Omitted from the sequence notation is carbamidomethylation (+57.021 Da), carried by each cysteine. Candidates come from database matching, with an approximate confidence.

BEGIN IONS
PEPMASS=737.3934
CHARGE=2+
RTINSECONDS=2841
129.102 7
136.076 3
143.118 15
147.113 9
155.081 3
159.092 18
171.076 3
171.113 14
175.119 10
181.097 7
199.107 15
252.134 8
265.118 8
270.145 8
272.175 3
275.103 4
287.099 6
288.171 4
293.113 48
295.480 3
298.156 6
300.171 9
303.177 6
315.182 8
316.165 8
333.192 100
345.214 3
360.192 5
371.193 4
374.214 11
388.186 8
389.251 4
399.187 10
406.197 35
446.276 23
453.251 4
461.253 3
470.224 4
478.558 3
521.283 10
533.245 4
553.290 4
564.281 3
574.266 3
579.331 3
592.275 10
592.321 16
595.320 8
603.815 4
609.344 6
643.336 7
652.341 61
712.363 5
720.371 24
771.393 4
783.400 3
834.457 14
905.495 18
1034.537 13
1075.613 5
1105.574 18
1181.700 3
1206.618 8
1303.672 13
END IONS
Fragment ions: 175.119 = y1 +R, 303.177 = y2 +Q, 374.214 = y3 +A, 521.283 = y4 +F, 592.321 = y5 +A, 834.457 = y6 +K[+114.0429], 905.495 = y7 +A, 453.251 = y7^2+, 1034.537 = y8 +E, 1105.574 = y9 +A, 553.290 = y9^2+, 1206.618 = y10 +T, 603.815 = y10^2+, 1303.672 = y11 +P, 652.341 = y11^2+, 171.113 = b2 +AV, 643.336 = y11-H2O^2+, 143.118 = a2, 252.134 = int(PTA-H2O), 270.145 = int(PTA), 399.187 = int(PTAE), 461.253 = int(K[+114.0429]AF), 470.224 = int(PTAEA), 712.363 = int(PTAEAK[+114.0429])
Best match: AVPTAEAK[+114.0429]AFAQR
How sure: very high, 99%
Close rivals: none in contention
Modifications: a diglycine remnant of ubiquitin on K8 | Calculated mass: 1472.7736 Da | Error: -0.9 ppm | Explained intensity: 40% | Bond coverage: 11 of 12 | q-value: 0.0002 | Source protein: Ras family protein (A0A0F7SKQ3) | Organism: Phaffia rhodozyma | Observed mass: 1472.772 Da | Residues whose order the peaks leave open: A1-V2

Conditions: Organism(s): Phaffia rhodozyma. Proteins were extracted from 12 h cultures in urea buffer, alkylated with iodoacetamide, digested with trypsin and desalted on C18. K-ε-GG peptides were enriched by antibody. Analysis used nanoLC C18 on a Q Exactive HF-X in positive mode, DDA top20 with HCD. Peptides were produced with trypsin as the protease. These are HCD spectra acquired on Q Exactive HF-X.